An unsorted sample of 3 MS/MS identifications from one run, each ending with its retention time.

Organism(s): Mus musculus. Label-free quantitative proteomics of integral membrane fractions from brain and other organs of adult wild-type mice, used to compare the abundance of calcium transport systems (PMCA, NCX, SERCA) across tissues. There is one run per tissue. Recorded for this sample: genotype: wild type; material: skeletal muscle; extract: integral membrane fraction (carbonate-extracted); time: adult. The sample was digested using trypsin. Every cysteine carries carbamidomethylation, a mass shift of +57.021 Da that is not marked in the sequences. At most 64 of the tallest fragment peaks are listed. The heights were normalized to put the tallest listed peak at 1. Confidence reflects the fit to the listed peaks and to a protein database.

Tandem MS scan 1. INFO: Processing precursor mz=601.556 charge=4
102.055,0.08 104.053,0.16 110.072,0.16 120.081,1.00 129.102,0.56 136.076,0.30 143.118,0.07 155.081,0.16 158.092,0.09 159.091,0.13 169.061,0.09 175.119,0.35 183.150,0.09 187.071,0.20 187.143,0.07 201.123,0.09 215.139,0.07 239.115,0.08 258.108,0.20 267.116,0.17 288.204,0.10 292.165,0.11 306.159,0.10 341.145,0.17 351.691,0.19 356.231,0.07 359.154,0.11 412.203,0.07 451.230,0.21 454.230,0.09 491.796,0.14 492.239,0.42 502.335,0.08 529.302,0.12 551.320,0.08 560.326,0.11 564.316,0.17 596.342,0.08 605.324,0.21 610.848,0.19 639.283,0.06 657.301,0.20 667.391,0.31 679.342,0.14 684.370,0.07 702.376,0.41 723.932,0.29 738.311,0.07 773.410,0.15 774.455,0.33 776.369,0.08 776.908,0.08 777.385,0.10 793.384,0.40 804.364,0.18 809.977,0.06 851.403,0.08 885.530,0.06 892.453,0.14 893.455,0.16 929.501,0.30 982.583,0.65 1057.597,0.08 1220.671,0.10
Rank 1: MYKEEGLNAFYKGVAPLWMR - 99%
Matched peaks: immonium E = 102.055 | immonium M = 104.053 | immonium F = 120.081 | immonium Y = 136.076 | y1-NH3 = 158.092 | immonium W = 159.091 | EG-H2O internal = 169.061 | y1 = 175.119 | EG internal = 187.071 | a2 = 267.116 | YK internal = 292.165 | y2 = 306.159 | b5++ = 341.145 | y5++ = 351.691 | KGVA internal = 356.231 | y3 = 492.239 | y9++ = 529.302 | y4 = 605.324 | y11++ = 684.370 | y5 = 702.376 | b6 = 738.311 | y6 = 773.410 | y13++ = 776.908 | b7 = 851.403 | y8 = 929.501 | y9 = 1057.597 | y10 = 1220.671
tR = 123.7 min

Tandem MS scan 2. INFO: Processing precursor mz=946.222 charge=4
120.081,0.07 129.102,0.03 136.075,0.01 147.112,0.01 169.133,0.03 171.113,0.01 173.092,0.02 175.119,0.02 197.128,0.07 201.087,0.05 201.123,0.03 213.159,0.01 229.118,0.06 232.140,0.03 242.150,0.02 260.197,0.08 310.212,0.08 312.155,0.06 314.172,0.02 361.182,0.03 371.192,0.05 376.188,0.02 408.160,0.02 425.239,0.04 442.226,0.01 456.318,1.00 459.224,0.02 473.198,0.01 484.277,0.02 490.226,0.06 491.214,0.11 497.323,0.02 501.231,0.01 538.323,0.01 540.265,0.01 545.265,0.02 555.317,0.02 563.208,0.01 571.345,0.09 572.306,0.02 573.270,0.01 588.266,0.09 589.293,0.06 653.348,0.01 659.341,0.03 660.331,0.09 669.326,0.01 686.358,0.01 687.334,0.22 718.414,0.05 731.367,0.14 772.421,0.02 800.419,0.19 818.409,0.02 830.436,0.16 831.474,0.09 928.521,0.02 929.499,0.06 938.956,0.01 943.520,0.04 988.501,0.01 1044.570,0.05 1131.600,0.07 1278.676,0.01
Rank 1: AEIGIAMGSGTAVAKTASEMVLADDNFSTIVAAVEEGR - 99%
Matched peaks: immonium F = 120.081 | a2 = 173.092 | y1 = 175.119 | b2 = 201.087 | y2 = 232.140 | GIA internal = 242.150 | b3 = 314.172 | y3 = 361.182 | b4 = 371.192 | y4-NH3 = 473.198 | b5 = 484.277 | y4 = 490.226 | b6 = 555.317 | y5 = 589.293 | y6 = 660.331 | b7 = 686.358 | y7 = 731.367 | y8 = 830.436 | b20++ = 938.956 | y9 = 943.520 | b21++ = 988.501 | y10 = 1044.570 | y11 = 1131.600 | y12 = 1278.676
tR = 142.1 min

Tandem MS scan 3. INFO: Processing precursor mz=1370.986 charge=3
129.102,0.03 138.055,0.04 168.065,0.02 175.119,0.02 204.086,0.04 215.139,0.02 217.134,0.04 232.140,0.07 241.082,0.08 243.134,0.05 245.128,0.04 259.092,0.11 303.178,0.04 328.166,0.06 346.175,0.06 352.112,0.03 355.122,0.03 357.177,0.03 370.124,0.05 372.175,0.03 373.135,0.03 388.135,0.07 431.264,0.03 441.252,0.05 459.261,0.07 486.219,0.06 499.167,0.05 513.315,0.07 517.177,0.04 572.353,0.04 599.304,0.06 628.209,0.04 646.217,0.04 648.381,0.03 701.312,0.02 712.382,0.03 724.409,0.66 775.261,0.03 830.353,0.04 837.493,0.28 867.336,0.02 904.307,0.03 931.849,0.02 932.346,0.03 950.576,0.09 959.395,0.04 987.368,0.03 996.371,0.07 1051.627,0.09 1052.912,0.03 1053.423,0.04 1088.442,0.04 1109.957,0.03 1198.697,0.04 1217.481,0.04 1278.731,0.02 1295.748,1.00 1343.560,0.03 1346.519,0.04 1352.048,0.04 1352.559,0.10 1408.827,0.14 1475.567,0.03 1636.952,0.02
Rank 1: KQGEEEEEEEEEEEEEILEENLLPFTIIPNPLAGR - 99%
Matched peaks: y1 = 175.119 | TI internal = 215.139 | PF-CO internal = 217.134 | y2 = 232.140 | EE-H2O internal = 241.082 | EI internal = 243.134 | PF internal = 245.128 | EE internal = 259.092 | y3 = 303.178 | PFT-H2O internal = 328.166 | PFT internal = 346.175 | EEN-H2O internal = 355.122 | ENL internal = 357.177 | EEE-H2O internal = 370.124 | EEI internal = 372.175 | EEN internal = 373.135 | EEE internal = 388.135 | LPFT internal = 459.261 | LEEN internal = 486.219 | y5 = 513.315 | EEEE internal = 517.177 | y12++ = 648.381 | b6 = 701.312 | y7 = 724.409 | b7 = 830.353 | y8 = 837.493 | b14++ = 867.336 | b15++ = 931.849 | b15++ iso1 = 932.346 | y9 = 950.576 | b8 = 959.395 | b16-H2O++ = 987.368 | b16++ = 996.371 | y10 = 1051.627 | b17++ = 1052.912 | b9 = 1088.442 | y11 = 1198.697 | b10 = 1217.481 | y12-NH3 = 1278.731 | y12 = 1295.748 | b22-NH3++ = 1343.560 | b11 = 1346.519 | b22++ = 1352.048 | b22++ iso1 = 1352.559 | y13 = 1408.827 | b12 = 1475.567
tR = 142.4 min